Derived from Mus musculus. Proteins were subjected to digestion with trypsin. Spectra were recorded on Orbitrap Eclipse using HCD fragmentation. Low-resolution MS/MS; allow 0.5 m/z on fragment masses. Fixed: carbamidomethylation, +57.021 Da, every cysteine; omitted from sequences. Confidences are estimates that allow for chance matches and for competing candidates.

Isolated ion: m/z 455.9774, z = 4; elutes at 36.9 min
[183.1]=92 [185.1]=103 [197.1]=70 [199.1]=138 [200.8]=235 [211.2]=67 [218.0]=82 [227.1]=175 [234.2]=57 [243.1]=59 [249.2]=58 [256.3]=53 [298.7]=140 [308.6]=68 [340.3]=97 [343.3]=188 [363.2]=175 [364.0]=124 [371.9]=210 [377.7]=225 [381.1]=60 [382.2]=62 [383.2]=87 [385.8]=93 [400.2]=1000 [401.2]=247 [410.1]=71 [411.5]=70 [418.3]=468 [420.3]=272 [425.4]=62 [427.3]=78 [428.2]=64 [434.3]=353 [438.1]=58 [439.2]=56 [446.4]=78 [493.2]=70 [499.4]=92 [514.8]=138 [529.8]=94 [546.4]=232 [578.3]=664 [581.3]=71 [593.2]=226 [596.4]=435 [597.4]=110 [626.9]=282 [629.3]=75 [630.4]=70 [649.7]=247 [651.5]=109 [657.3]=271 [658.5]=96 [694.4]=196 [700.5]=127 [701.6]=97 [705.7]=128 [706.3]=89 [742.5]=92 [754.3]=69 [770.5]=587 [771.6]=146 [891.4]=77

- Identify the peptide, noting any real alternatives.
  SPPELIGVHCTHGFNR
Match probability: 0.99

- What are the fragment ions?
  770.5 -> y13^2; 418.3 -> y3-H2O; 596.4 -> b11^2; 649.7 -> y11^2; 593.2 -> y10^2; 694.4 -> b7; 514.8 -> y8^2; 705.7 -> y12^2; 185.1 -> b2; 383.2 -> a4; 446.4 -> y7^2; 891.4 -> y7; 493.2 -> y4